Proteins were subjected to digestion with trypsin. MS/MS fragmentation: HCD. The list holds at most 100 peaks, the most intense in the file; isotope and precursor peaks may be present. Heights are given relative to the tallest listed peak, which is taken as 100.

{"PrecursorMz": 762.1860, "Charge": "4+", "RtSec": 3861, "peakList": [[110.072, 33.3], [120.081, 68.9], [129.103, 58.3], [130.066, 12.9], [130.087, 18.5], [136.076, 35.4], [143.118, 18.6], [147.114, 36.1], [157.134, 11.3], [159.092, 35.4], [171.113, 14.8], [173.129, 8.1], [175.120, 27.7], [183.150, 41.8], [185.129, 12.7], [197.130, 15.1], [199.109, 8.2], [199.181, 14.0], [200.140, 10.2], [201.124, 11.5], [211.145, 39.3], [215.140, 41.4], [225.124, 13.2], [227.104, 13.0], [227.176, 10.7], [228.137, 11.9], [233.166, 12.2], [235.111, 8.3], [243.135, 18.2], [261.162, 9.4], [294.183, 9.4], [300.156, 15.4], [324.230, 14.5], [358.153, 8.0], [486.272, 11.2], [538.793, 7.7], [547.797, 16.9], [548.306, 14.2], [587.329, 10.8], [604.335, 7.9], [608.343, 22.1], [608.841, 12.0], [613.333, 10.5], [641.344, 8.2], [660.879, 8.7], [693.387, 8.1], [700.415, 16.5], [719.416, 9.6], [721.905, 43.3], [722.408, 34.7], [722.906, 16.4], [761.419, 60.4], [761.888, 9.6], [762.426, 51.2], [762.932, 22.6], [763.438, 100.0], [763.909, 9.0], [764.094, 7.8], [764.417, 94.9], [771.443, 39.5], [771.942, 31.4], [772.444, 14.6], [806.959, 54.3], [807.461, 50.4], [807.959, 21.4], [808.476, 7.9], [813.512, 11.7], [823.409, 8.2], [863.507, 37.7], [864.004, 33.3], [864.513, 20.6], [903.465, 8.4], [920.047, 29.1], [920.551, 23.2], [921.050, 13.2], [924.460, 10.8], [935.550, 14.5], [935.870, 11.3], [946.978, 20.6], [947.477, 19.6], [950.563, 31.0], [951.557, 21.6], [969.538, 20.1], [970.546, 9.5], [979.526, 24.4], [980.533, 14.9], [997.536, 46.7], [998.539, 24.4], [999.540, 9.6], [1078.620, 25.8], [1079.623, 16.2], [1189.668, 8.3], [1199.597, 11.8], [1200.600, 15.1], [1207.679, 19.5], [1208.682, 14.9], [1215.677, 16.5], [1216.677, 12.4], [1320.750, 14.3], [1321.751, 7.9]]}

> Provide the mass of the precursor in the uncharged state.
By the relation M = (m/z − 1.00728) × 4, M is 3044.715 Da.

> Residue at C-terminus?
R, arginine.

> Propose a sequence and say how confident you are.
* ELEATRPSIPILLAVGAVHQHLIQNGLR (0.99)

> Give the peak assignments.
m/z 806.959: y15 2+
m/z 807.461: y15 2+ isotope
m/z 997.536: b9
m/z 721.905: y13 2+
m/z 215.140: a2
m/z 771.443: y14 2+
m/z 863.507: y16 2+
m/z 722.408: y13 2+ isotope
m/z 864.004: y16 2+ isotope
m/z 110.072: imm. H
m/z 771.942: y14 2+ isotope
m/z 950.563: y8
m/z 920.047: y17 2+
m/z 175.120: y1
m/z 1078.620: y9
m/z 998.539: b9 isotope
m/z 979.526: b9-H2O
m/z 920.551: y17 2+ isotope
m/z 608.343: y10 2+
m/z 807.959: y15 2+ 2nd isotope
m/z 864.513: y16 2+ 2nd isotope
m/z 969.538: a9
m/z 1207.679: b11
m/z 243.135: b2
m/z 547.797: b10 2+
m/z 700.415: y6
m/z 1215.677: y10
m/z 722.906: y13 2+ 2nd isotope
m/z 1079.623: y9 isotope
m/z 980.533: b9-H2O isotope
m/z 1208.682: b11 isotope
m/z 772.444: y14 2+ 2nd isotope
m/z 324.230: IPI internal
m/z 1320.750: b12
m/z 225.124: b2-H2O
m/z 921.050: y17 2+ 2nd isotope
m/z 1216.677: y10 isotope
m/z 608.841: y10 2+ isotope
m/z 228.137: AVG internal
m/z 813.512: y7
m/z 587.329: y5
m/z 999.540: b9 2nd isotope
m/z 970.546: a9 isotope
m/z 660.879: b12 2+
m/z 1189.668: b11-H2O
m/z 693.387: y12 2+
m/z 604.335: b11 2+
m/z 1321.751: b12 isotope
m/z 538.793: b10-H2O 2+